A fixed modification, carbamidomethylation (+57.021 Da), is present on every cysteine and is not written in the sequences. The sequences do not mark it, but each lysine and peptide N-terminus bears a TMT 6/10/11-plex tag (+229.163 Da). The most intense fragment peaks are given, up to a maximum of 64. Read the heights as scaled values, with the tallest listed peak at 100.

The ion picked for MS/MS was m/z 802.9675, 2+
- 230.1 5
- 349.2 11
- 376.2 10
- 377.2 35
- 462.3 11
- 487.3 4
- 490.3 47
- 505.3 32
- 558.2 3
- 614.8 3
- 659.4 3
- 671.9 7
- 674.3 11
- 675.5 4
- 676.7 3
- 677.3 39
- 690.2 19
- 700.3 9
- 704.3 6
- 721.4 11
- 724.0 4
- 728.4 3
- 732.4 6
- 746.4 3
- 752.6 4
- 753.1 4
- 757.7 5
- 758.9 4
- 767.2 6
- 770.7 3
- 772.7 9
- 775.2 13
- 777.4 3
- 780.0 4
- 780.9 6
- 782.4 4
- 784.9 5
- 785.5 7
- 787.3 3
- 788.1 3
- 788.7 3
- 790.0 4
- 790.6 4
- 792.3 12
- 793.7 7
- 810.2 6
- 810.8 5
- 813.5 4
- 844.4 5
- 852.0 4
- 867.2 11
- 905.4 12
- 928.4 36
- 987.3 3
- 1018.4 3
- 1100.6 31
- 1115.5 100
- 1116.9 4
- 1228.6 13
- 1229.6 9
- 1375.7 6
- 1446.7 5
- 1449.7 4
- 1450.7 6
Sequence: FIPLLDGDEK
Estimated probability: 0.99
Lower-ranked matches: none
Modified residues: only the fixed ones | Molecular formula: C69[13C]8H123N13[15N]2O21 | Calculated mass: 1603.9227 Da | Error: -1.4 ppm | Share of listed intensity explained: 65% | Protein: Microtubule-associated protein 4 (Map4, P27546) | Neutral mass: 1603.920 Da | Specificity: one end was not made by the enzyme | Residues whose order the peaks leave open: G7-D8
Assignments: 349.2 a(1), 376.2 y(1), 377.2 b(1), 462.3 a(2), 487.3 y(2)-H2O, 490.3 b(2), 505.3 y(2), 558.2 y(8)++, 614.8 y(9)++, 659.4 y(4)-H2O, 677.3 y(4), 700.3 b(4), 785.5 a(5), 792.3 y(5), 813.5 b(5), 905.4 y(6), 928.4 b(6), 1018.4 y(7), 1100.6 b(8), 1115.5 y(8), 1228.6 y(9), 1229.6 b(9)

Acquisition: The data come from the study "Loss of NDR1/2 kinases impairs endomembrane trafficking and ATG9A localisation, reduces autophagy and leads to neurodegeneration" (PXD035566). The material is from Mus musculus. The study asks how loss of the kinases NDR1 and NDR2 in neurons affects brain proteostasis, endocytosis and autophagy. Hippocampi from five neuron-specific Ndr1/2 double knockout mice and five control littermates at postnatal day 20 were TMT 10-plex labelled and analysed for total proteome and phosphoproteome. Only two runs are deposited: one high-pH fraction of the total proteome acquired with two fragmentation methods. Experimental condition: strain: C57BL/6J background; material: hippocampus; time: postnatal day 20; extract: total proteome (phospho-enrichment flow-through), high-pH reversed-phase fraction; tmt mix: 5 control and 5 Ndr1/2 double knockout hippocampi; fraction: high-pH fraction 4. Proteins were cut into peptides with trypsin. MS instrument: Orbitrap Eclipse | fragmentation: CID. Fragments were measured at unit resolution, so match them within 0.5 m/z.